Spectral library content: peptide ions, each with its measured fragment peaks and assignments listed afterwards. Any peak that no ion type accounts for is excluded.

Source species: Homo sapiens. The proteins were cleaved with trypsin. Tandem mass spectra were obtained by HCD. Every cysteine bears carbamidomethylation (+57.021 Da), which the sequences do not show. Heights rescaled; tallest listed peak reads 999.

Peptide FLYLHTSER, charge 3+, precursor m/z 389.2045
[102.06, 24] <imm. E>, [110.07, 194] <imm. H>, [120.08, 999] <imm. F>, [136.08, 230] <imm. Y>, [158.09, 12] <y1-NH3>,
[175.12, 115] <y1>, [223.16, 15] <internal-LH-CO>, [233.16, 186] <a2>, [239.11, 26] <internal-HT>, [249.16, 190] <internal-LY-CO>,
[251.15, 44] <internal-LH>, [261.16, 28] <b2>, [277.15, 66] <internal-LY>, [306.15, 204] <y5-H2O²⁺>, [315.15, 320] <y5²⁺>,
[362.69, 62] <y6-H2O²⁺>, [371.70, 76] <y6²⁺>, [391.19, 64] <y3>, [414.21, 35] <internal-YLH>, [444.22, 30] <y7-H2O²⁺>,
[453.23, 78] <y7²⁺>, [474.23, 14] <y4-H2O>, [492.24, 268] <y4>, [509.77, 35] <y8²⁺>, [611.29, 47] <y5-H2O>,
[629.30, 267] <y5>, [742.38, 109] <y6>, [905.45, 22] <y7>
Posterior probability: 99%